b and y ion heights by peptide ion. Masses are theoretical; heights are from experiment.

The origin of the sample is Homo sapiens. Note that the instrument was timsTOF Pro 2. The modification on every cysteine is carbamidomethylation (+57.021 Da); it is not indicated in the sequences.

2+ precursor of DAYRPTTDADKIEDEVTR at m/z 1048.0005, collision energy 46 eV
504.278 42 <y4>
506.236 100 <b4>
619.305 57 <y5>
989.526 66 <y8>
1106.475 66 <b10>
1175.590 49 <y10>

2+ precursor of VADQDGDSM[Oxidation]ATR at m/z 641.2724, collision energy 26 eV
286.140 100 <b3>
581.271 38 <y5>
586.247 23 <b6>
753.320 43 <y7>
868.346 67 <y8>
1111.432 30 <y10>
1182.469 38 <y11>

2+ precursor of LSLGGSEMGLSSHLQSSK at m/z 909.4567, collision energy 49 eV
371.229 82 <b4>
428.250 59 <b5>
562.320 90 <y5>
699.378 87 <y6>
786.410 100 <y7>
873.442 69 <y8>
1043.548 49 <y10>

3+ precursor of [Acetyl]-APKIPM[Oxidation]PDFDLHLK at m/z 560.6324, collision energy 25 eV
255.674 4 <y4²⁺>
260.197 10 <y2>
275.173 4 <b5²⁺>
313.187 4 <y5²⁺>
348.691 3 <b6²⁺>
386.721 17 <y6²⁺>
397.217 3 <b7²⁺>
397.256 12 <y3>
444.235 4 <y7²⁺>
452.287 1 <b4>
454.731 3 <b8²⁺>
492.761 100 <y8²⁺>
510.340 15 <y4>
528.265 2 <b9²⁺>
549.340 2 <b5>
566.279 4 <y9²⁺>
585.779 2 <b10²⁺>
625.367 30 <y5>
696.375 55 <b6>
710.850 5 <b12²⁺>
767.392 5 <b13²⁺>
772.435 38 <y6>
793.428 2 <b7>
887.462 41 <y7>
908.455 25 <b8>
984.515 51 <y8>
1055.523 2 <b9>
1170.550 2 <b10>
1283.634 2 <b11>

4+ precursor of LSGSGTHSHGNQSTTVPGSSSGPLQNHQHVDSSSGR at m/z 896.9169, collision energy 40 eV
582.263 82 <b12²⁺>
625.779 45 <b13²⁺>
707.332 39 <y7>
726.827 60 <b15²⁺>
727.337 58 <b8>
776.361 93 <b16²⁺>
809.888 57 <y15²⁺>
853.398 27 <b18²⁺>
864.396 25 <b9>
896.914 71 <b19²⁺>
896.920 57 <y17²⁺>
921.417 60 <b10>
968.946 41 <y19²⁺>
972.449 21 <y9>
1017.473 100 <y20²⁺>
1067.007 35 <y21²⁺>
1117.525 34 <b24²⁺>
1168.055 44 <y23²⁺>
1223.551 26 <y11>
1250.551 26 <b13>
1351.610 16 <y12>

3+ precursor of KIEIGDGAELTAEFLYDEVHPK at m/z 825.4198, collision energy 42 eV
244.166 19 <y2>
371.229 15 <b3>
381.224 50 <y3>
444.217 2 <y7²⁺>
480.293 31 <y4>
484.313 44 <b4>
500.759 21 <y8²⁺>
541.334 14 <b5>
564.301 34 <b11²⁺>
574.293 28 <y9²⁺>
599.819 33 <b12²⁺>
609.336 33 <y5>
638.814 5 <y10²⁺>
656.361 16 <b6>
664.341 33 <b13²⁺>
713.383 20 <b7>
724.362 69 <y6>
724.856 19 <y12²⁺>
737.875 11 <b14²⁺>
784.420 42 <b8>
887.426 100 <y7>
913.463 66 <b9>
933.462 16 <b17²⁺>
967.463 18 <y17²⁺>
1000.510 17 <y8>
1026.547 56 <b10>
1117.037 23 <y20²⁺>
1127.594 16 <b11>
1147.578 16 <y9>
1164.573 13 <b21²⁺>
1198.631 14 <b12>
1276.621 37 <y10>
1327.674 17 <b13>
1347.658 12 <y11>
1448.706 18 <y12>
1474.742 17 <b14>

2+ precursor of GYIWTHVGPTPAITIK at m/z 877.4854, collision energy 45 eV
334.176 88 <b3>
361.245 97 <y3>
474.329 27 <y4>
520.255 100 <b4>
642.419 53 <y6>
743.466 55 <y7>
758.362 48 <b6>
840.519 51 <y8>
857.430 74 <b7>
897.540 38 <y9>
996.609 14 <y10>
1112.552 62 <b10>
1133.668 44 <y11>
1234.715 41 <y12>
1607.858 34 <b15>

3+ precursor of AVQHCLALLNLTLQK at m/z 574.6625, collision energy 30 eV
275.171 17 <y2>
355.176 23 <b6²⁺>
388.255 22 <y3>
390.695 37 <b7²⁺>
436.230 26 <b4>
447.237 40 <b8²⁺>
489.303 71 <y4>
560.800 33 <b10²⁺>
596.261 45 <b5>
602.387 22 <y5>
709.345 47 <b6>
712.408 41 <y12²⁺>
716.430 81 <y6>
780.382 100 <b7>
829.514 17 <y7>
893.466 45 <b8>
942.598 16 <y8>
1013.635 15 <y9>
1120.593 16 <b10>
1126.719 16 <y10>
1334.725 16 <b12>